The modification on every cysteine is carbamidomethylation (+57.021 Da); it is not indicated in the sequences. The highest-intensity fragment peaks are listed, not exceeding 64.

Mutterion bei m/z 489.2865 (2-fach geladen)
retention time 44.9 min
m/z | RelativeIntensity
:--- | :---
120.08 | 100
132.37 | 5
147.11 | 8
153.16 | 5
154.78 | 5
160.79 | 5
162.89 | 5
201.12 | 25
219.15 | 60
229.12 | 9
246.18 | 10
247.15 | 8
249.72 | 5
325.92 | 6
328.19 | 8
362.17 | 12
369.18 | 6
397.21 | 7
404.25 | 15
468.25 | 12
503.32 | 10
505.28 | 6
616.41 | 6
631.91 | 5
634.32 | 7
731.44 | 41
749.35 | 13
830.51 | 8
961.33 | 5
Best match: FVDLVSAVK [99%]
Calculated mass: 976.5593 Da
Mass error: -0.9 ppm
Backbone bonds with an ion: 6 of 8
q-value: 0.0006
Observed mass: 976.558 Da
Residues whose order the peaks leave open: F1-V2, S6-A7
Marked peaks: 147.11 (y1), 246.18 (y2), 404.25 (y4), 503.32 (y5), 616.41 (y6), 731.44 (y7), 247.15 (b2), 362.17 (b3), 219.15 (a2), 201.12 (internal-DL-CO), 229.12 (internal-DL), 328.19 (internal-VDL), 120.08 (F immonium)

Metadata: Digestion was done with trypsin. Instrument: Orbitrap Exploris 480; fragmentation: HCD.